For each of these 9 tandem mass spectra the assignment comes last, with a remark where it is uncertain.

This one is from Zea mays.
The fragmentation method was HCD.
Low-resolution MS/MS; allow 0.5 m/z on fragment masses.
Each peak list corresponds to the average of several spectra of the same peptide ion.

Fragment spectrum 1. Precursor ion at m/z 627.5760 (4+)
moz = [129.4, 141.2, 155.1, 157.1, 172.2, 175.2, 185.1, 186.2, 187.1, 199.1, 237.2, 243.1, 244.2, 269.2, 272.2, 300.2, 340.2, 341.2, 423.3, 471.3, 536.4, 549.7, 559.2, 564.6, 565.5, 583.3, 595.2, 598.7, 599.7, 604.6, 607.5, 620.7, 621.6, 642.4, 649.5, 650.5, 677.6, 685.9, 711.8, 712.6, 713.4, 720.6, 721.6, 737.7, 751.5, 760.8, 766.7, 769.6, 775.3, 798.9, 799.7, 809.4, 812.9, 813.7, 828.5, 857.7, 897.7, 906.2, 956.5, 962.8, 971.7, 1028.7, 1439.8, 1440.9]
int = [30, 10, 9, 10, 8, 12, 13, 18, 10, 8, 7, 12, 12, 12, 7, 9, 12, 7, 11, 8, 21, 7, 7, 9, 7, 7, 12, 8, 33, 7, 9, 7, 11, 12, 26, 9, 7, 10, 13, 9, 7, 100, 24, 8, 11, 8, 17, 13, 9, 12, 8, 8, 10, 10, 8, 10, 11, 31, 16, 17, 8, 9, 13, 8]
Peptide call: LPGNAMLGEGKPENQNHAIIFTR - secure, 99%
Theoretical neutral mass: 2506.2751 Da
Assignments: 720.6 y12++ or y6+; 906.2 y16++; 649.5 y5+; 536.4 y4+; 962.8 y17++; 766.7 y21+++; 1439.8 y12+; 175.2 y1+; 798.9 y22+++; 642.4 y17+++; 423.3 y3+; 857.7 y7+; 685.9 y18+++; 812.9 y14++; 157.1 y1-H2O+; 650.5 y5+ isotope; 607.5 y10++; 1440.9 y12+ isotope; 971.7 y8+; 620.7 b18+++; 583.3 b12++; 604.6 y16+++

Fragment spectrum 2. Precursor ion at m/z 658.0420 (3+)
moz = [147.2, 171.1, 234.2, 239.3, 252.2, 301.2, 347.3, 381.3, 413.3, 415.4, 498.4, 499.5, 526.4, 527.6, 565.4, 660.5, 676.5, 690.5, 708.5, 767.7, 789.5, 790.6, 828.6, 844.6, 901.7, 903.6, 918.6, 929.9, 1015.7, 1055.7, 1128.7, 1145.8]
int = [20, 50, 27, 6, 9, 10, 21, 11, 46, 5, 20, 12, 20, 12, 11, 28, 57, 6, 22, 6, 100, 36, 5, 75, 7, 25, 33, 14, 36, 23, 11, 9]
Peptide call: LPDLVEHNPLIAVDVLSK - secure, 99%
Theoretical neutral mass: 1971.1041 Da
Assignments: 844.6 y8+; 1015.7 b9+; 918.6 b8+; 660.5 y6+; 234.2 y2+; 347.3 y3+; 147.2 y1+; 929.9 y17++; 1128.7 b10+; 901.7 b8-NH3+; 767.7 y14++

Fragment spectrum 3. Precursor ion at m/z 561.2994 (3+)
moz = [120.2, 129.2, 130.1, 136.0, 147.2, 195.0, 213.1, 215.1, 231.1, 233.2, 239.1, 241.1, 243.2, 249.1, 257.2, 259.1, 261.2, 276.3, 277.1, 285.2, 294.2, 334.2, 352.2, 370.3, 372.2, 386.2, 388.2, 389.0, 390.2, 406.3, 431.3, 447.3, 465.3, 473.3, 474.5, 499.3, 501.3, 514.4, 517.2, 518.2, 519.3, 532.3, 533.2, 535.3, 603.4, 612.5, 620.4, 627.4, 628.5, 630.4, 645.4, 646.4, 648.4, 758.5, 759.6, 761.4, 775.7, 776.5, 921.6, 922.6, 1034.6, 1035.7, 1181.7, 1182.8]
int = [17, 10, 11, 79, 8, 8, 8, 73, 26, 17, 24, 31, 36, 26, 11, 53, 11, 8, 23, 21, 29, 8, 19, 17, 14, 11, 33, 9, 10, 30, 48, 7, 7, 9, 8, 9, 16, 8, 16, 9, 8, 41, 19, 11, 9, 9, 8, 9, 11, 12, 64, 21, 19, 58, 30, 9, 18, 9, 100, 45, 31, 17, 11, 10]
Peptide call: LEEEFIYLLTHFK - secure, 99%
Theoretical neutral mass: 1680.8763 Da
Assignments: 921.6 y7+; 136.0 Y immonium; 215.1 a2+; 645.4 y5+; 758.5 y6+; 431.3 y3+; 922.6 y7+ isotope; 532.3 y4+; 243.2 b2+; 1034.6 y8+; 759.6 y6+ isotope; 294.2 y2+; 646.4 y5+ isotope; 533.2 y4+ isotope; 648.4 b5+; 1035.7 y8+ isotope; 120.2 F immonium; 501.3 b4+; 372.2 b3+; 630.4 b5-H2O+; 1181.7 y9+; 130.1 y1-NH3+; 129.2 y1-H2O+; 627.4 y5-H2O+; 761.4 b6+; 147.2 y1+; 620.4 a5+; 514.4 y4-H2O+; 276.3 y2-H2O+

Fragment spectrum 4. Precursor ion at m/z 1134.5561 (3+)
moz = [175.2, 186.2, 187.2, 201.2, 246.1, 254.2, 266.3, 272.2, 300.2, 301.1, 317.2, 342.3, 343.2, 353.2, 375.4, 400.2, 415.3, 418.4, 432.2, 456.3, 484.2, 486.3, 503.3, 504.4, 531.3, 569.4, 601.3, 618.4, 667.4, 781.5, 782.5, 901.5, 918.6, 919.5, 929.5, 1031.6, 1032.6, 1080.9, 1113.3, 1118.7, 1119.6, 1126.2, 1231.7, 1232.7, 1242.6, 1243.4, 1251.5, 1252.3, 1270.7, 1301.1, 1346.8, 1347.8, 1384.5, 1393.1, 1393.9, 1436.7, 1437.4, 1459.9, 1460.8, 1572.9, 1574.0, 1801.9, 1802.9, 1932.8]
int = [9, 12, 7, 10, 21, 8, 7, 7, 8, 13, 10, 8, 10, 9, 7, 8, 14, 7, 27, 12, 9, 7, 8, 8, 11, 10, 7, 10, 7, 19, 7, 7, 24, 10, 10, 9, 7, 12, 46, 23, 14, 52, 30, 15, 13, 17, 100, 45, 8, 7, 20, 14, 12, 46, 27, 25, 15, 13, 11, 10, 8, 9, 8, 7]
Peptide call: MNADVSPSVPMINLMNDLLDLSLHNYETVR - secure, 99%
Theoretical neutral mass: 3400.6465 Da
Assignments: 1251.5 y21++; 1393.1 y24++; 1231.7 y10+; 432.2 b4+; 1436.7 y25++; 918.6 y7+; 1118.7 y9+; 246.1 b2+; 1346.8 y11+; 781.5 y6+; 1232.7 y10+ isotope; 1347.8 y11+ isotope; 1119.6 y9+ isotope; 415.3 b4-NH3+; 1459.9 y12+; 1080.9 y18++; 531.3 b5+; 1460.8 y12+ isotope; 317.2 b3+; 1572.9 y13+; 919.5 y7+ isotope; 618.4 b6+; 1801.9 y15+; 1031.6 y8+; 175.2 y1+; 300.2 b3-NH3+; 503.3 a5+; 1802.9 y15+ isotope; 1574.0 y13+ isotope; 486.3 y4-H2O+; 667.4 y5+; 1301.1 y22++; 782.5 y6+ isotope; 375.4 y3+; 266.3 b5++; 1032.6 y8+ isotope

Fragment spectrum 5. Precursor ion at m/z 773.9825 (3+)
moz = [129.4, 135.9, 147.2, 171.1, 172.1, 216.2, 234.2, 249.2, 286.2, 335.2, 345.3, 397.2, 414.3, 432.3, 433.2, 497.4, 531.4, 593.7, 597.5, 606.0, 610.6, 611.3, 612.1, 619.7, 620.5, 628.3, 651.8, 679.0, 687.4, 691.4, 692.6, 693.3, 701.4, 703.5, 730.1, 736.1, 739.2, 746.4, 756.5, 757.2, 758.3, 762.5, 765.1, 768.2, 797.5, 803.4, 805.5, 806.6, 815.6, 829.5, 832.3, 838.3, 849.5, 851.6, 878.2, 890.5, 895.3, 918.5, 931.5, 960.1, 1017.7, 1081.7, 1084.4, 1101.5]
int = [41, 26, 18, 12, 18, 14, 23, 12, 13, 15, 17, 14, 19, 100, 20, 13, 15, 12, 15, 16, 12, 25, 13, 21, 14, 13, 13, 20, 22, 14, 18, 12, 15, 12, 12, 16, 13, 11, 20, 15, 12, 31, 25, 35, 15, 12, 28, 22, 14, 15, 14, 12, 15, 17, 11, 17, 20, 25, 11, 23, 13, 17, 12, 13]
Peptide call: N(deam)GNDGC(cam)HWC(cam)HYLNC(cam)VPTSK - uncertain, 60%; alternatively NGN(deam)DGC(cam)HWC(cam)HYLNC(cam)VPTSK - outside chance, 35%
Assignments for the first candidate: 432.3 y4+; 768.2 precursor-H2O+++; 805.5 y7+; 611.3 b10-H2O++; 918.5 y8+; 234.2 y2+; 960.1 y15++; 433.2 y4+ isotope; 414.3 y4-H2O+; 147.2 y1+; 851.6 y13++; 1081.7 y9+; 335.2 y3+; 531.4 y5+; 815.6 b13++; 216.2 y2-H2O+; 691.4 y6+; 1017.7 y16++; 1084.4 b9-H2O+; 931.5 y14++

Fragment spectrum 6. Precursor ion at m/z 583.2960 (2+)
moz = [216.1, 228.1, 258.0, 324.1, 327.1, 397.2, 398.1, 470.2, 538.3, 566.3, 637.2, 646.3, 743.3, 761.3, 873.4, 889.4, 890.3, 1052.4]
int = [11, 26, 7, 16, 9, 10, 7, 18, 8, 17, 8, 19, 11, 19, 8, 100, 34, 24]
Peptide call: LYENTLQER - probable, 90%
Theoretical neutral mass: 1164.5775 Da
Assignments: 889.4 y7+; 890.3 y7+ isotope; 1052.4 y8+; 646.3 y5+; 324.1 y5++; 743.3 y6-NH3+

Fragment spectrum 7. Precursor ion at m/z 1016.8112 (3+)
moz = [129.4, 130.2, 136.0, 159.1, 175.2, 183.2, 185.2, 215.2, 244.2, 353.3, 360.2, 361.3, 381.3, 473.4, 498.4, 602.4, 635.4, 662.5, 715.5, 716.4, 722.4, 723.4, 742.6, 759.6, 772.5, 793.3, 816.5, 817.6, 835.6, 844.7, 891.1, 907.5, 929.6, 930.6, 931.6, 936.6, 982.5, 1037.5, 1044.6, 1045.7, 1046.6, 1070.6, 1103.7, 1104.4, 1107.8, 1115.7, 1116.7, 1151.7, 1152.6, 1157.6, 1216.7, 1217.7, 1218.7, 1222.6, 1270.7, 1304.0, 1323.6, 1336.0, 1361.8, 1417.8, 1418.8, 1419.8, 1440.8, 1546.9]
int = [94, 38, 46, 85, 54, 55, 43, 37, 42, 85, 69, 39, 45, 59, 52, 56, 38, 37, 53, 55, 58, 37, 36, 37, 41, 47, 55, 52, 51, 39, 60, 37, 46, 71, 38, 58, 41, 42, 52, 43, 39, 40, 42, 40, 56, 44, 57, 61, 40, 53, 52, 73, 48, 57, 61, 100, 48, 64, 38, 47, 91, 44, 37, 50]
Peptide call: MVAHGPSFC(cam)DITWGAGGSTADLTLEIAN(deam)R - probable, 90%
Theoretical neutral mass: 3047.4117 Da
Protein's organism: Zea mays
Assignments: 1418.8 y14+; 159.1 W immonium; 1217.7 y11+; 930.6 y8+; 1116.7 y10+ or b22++; 716.4 y6+; 175.2 y1+; 1546.9 y16+; 1218.7 y11+ isotope; 1419.8 y14+ isotope; 1045.7 y9+; 844.7 b16++; 1361.8 y13+; 931.6 y8+ isotope

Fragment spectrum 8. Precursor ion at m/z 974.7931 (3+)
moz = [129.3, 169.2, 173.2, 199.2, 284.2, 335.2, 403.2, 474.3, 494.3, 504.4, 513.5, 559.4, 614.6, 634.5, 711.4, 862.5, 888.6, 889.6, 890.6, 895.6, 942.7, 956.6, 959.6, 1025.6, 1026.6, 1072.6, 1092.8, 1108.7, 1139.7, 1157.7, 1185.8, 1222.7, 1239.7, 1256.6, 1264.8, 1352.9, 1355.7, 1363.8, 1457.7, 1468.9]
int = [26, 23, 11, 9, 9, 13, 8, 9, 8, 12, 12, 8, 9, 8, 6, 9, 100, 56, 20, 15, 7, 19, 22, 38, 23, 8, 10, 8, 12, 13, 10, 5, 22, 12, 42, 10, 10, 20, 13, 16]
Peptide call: PASFEGM(ox)ENFDTDLITLHPILTEC(cam)R - probable, 90%
Theoretical neutral mass: 2921.3575 Da
Assignments: 888.6 y7+; 889.6 y7+ isotope; 1025.6 y8+; 1026.6 y8+ isotope; 169.2 b2+; 1239.7 y10+; 335.2 y2+; 1457.7 b13+; 513.5 y8++; 504.4 a5+ or y8-H2O++; 1352.9 y11+; 1108.7 b10-H2O+; 403.2 b4+; 942.7 y24+++; 1222.7 y10-NH3+

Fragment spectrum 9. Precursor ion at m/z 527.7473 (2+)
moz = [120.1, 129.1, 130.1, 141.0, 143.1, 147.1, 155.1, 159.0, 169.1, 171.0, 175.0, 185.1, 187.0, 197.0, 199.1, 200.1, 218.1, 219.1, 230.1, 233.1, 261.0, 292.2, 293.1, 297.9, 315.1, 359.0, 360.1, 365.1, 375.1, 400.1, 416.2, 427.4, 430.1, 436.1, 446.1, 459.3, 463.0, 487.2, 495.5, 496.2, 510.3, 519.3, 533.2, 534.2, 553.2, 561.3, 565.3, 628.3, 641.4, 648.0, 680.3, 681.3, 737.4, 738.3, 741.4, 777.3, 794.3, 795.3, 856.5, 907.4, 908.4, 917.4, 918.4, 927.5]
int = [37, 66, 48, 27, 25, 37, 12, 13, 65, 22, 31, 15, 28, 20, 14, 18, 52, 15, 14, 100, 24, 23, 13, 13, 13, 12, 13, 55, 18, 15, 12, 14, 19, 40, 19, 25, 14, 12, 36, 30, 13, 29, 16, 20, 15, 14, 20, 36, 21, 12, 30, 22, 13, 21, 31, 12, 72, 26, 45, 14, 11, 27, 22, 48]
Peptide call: M(ox)LNDEAFAK - secure, 99%
Theoretical neutral mass: 1053.4801 Da
Assignments: 233.1 a2+; 794.3 y7+; 129.1 y1-H2O+; 365.1 y3+; 218.1 y2+; 436.1 y4+; 147.1 y1+; 120.1 F immonium; 680.3 y6+; 795.3 y7+ isotope; 261.0 b2+; 565.3 y5+; 375.1 b3+; 200.1 y2-H2O+; 907.4 y8+; 777.3 y7-NH3+